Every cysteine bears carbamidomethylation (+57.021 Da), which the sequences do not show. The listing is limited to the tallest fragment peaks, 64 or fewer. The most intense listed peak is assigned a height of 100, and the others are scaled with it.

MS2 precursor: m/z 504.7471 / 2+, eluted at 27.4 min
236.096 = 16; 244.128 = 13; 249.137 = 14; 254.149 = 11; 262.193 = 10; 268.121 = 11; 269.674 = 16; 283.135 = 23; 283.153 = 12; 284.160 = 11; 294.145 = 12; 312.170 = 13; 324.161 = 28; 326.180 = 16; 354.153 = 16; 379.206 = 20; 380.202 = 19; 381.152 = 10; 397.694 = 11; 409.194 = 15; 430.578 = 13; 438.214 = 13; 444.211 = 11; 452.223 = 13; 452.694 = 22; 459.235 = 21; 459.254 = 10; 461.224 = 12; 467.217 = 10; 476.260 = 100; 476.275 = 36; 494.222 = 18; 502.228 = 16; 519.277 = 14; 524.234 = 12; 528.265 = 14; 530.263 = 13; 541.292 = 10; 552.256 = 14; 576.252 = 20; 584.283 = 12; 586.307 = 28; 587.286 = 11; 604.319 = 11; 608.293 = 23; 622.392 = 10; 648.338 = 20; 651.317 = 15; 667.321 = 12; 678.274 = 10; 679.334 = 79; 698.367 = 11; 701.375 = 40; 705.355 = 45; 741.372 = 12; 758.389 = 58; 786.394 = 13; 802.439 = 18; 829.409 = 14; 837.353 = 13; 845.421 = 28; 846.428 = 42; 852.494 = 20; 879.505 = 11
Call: YSGPQPFGR
Probability correct: 0.99
Formula: C46H65N13O13 | Error: -2.8 ppm | Intensity explained: 25%
Annotated peaks: 294.15: y5-NH3++, 379.21: y3, 459.24: y4-NH3, 476.26: y4, 587.29: y5-NH3, 604.32: y5, 701.38: y6, 741.37: y7-NH3, 758.39: y7, 845.42: y8

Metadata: The digestion used trypsin. Instrument: timsTOF Pro.